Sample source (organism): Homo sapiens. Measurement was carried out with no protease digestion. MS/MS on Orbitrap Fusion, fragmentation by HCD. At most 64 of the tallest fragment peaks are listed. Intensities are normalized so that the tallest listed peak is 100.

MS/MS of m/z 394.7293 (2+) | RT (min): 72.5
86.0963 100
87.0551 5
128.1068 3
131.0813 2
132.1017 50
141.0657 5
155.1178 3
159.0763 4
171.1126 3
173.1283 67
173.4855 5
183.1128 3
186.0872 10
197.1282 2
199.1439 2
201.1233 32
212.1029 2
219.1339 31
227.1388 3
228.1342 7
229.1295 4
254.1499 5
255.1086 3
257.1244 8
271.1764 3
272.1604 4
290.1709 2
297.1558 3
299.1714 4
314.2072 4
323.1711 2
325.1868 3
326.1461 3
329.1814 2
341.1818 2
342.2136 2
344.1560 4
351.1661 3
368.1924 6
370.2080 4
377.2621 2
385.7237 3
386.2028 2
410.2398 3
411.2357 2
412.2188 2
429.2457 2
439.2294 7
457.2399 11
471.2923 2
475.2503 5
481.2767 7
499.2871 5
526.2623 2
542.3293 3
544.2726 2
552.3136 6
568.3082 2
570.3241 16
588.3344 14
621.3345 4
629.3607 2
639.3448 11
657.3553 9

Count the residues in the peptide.
Number of residues: 9.

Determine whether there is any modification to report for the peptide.
No.

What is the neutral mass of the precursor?
By the relation M = (m/z − 1.00728) × 2, M is 787.444 Da.

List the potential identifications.
SLIGGAASL
ID confidence: 98%
Alternative assignments: none

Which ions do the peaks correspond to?
86.0963 immonium L/I, 131.0813 internal AS-CO, 132.1017 y1, 141.0657 internal AS-H2O, 159.0763 internal AS, 171.1126 internal IG, 173.1283 a2, 183.1128 b2-H2O, 186.0872 internal GGA, 201.1233 b2, 219.1339 y2, 228.1342 internal IGG, 257.1244 internal GGAA, 272.1604 y3-H2O, 290.1709 y3, 299.1714 internal IGGA, 314.2072 b3, 385.7237 precursor-H2O 2+, 410.2398 b5-H2O, 457.2399 y6-H2O, 471.2923 a6, 475.2503 y6, 481.2767 b6-H2O, 499.2871 b6, 542.3293 a7, 552.3136 b7-H2O, 570.3241 b7, 588.3344 y7, 629.3607 a8, 639.3448 b8-H2O, 657.3553 b8